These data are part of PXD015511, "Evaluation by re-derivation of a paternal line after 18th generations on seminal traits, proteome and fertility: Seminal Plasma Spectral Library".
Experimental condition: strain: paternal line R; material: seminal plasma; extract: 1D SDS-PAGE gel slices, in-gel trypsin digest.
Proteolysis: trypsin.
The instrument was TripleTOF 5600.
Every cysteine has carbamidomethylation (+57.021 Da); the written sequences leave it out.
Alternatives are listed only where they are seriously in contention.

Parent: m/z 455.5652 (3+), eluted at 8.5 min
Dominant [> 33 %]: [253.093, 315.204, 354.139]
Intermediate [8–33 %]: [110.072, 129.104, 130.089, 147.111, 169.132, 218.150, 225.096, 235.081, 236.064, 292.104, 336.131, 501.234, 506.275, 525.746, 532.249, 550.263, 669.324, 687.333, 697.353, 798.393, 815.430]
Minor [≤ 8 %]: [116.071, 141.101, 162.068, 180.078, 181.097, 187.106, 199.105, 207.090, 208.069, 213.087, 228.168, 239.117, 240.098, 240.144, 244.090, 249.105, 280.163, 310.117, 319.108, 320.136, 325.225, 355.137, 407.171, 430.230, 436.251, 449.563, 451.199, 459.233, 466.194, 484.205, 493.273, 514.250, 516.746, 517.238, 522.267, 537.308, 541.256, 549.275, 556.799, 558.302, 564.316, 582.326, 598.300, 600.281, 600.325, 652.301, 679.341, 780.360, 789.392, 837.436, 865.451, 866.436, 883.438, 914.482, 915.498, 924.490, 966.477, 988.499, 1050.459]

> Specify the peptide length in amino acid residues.
12 residues.

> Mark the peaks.
- imm. H, 110.07
- y_1-H2O, 129.10
- y_1, 147.11
- int. DP, 213.09
- y_2, 218.15
- a_2, 225.10
- b_2-H2O, 235.08
- int. QD, 244.09
- b_2, 253.09
- y_3, 315.20
- int. PVK, 325.23
- b_3-H2O, 336.13
- b_3, 354.14
- y_4, 430.23
- precursor-H2O+++, 449.56
- b_4, 451.20
- b_8-H2O++, 459.23
- int. KEQD, 501.23
- y_9++, 506.28
- b_9-H2O++, 516.75
- b_9-NH3++, 517.24
- a_5, 522.27
- b_9++, 525.75
- b_5-H2O, 532.25
- y_5-NH3, 541.26
- b_5, 550.26
- y_10++, 556.80
- int. PVKEQ, 582.33
- y_6-H2O, 669.32
- y_6, 687.33
- int. PVKEQD, 697.35
- b_7-H2O, 789.39
- y_7-NH3, 798.39
- y_7, 815.43
- y_8, 914.48

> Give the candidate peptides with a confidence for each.
DHTPVKEQDPAK (99%)

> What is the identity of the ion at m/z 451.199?
The peak at m/z 451.199 is b_4: the first 4 residues (DHTP), charge 1+.